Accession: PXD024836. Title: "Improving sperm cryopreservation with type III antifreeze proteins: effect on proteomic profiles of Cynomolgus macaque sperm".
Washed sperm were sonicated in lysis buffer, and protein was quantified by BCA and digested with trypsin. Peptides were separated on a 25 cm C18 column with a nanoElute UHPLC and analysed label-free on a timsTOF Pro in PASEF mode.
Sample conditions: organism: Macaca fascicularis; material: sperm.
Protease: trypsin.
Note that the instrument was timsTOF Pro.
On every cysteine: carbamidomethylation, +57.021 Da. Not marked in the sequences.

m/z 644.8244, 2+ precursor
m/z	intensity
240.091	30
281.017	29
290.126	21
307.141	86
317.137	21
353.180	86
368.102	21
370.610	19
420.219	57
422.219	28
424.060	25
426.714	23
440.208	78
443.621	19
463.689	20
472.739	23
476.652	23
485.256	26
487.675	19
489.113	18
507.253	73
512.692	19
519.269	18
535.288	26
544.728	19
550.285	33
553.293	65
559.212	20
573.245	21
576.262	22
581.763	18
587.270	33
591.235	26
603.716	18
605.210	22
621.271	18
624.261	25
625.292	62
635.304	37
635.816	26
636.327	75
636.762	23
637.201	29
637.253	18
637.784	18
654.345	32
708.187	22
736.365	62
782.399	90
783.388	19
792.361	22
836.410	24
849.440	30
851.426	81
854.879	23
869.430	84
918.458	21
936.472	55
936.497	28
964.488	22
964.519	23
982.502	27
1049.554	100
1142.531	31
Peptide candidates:
1. QE[-18.0106]LSITQSLCK [high, 90%]
PTMs: dehydration on E2
Chemical formula: C54H93N15O19S
Precursor error: -11.7 ppm
Share of listed intensity explained: 57%
Bonds covered: 9 of 10
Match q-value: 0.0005
Peaks accounted for: 240.091 b2 | 307.141 y2 | 353.180 b3 | 420.219 y3 | 440.208 b4 | 507.253 y4 | 535.288 b5-H2O | 553.293 b5 | 635.304 y5 | 635.816 prec-H2O 2+ | 636.327 b6-H2O | 654.345 b6 | 736.365 y6 | 782.399 b7 | 849.440 y7 | 851.426 b8-H2O | 869.430 b8 | 918.458 y8-H2O | 936.472 y8 | 964.519 b9-H2O | 982.502 b9 | 1049.554 y9 | 1142.531 b10